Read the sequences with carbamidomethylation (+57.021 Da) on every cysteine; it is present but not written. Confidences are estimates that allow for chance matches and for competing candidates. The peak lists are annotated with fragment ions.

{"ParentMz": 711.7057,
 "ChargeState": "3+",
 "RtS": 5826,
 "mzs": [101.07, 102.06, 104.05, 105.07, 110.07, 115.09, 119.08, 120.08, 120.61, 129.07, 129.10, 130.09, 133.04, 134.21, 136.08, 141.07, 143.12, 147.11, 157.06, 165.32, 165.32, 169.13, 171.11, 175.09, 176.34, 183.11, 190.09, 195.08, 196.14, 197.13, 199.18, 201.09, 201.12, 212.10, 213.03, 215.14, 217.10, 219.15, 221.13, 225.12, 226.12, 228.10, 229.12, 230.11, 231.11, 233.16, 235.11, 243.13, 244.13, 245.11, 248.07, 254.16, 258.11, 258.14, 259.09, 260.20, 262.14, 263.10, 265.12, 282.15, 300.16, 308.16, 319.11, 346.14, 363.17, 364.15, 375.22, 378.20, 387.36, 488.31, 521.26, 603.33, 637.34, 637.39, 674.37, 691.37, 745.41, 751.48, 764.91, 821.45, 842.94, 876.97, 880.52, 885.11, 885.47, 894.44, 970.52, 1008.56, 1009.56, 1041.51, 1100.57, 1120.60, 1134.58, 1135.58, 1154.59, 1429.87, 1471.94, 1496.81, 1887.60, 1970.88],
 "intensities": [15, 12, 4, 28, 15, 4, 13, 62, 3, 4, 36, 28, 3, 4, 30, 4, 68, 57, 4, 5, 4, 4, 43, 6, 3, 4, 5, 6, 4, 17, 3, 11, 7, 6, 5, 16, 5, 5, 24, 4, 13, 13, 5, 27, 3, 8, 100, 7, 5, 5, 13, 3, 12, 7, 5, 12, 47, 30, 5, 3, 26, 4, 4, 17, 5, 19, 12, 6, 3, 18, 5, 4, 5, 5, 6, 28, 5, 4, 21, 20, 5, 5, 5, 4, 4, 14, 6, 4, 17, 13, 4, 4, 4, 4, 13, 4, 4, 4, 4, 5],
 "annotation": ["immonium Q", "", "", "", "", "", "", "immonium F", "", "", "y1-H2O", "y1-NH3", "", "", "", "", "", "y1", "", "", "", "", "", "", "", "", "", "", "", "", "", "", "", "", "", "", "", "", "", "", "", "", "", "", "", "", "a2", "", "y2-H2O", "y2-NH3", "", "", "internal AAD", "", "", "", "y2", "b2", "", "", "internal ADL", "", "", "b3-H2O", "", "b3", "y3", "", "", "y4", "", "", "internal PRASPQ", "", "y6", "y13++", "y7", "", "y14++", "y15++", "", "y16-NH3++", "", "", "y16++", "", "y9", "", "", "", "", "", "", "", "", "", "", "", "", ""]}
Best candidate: DFTQLFPRASPQAADLLDK
Confidence: very strong
Modified residues: none
Formula: C96H149N25O30
Intensity explained: 47%
Protein: Mitogen-activated protein kinase 13 (Mapk13, Q9Z1B7)
Organism: Mus musculus
Precursor neutral mass: 2132.095 Da
Stretches of unproven order: D1-F2, P7-S10, P11-Q12, A14-D15

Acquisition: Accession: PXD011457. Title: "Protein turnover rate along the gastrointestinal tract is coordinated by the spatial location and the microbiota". organism=Mus musculus. Recorded for this sample: fraction: SAX fraction pH 3. Digestion enzyme: trypsin. Acquired with HCD fragmentation.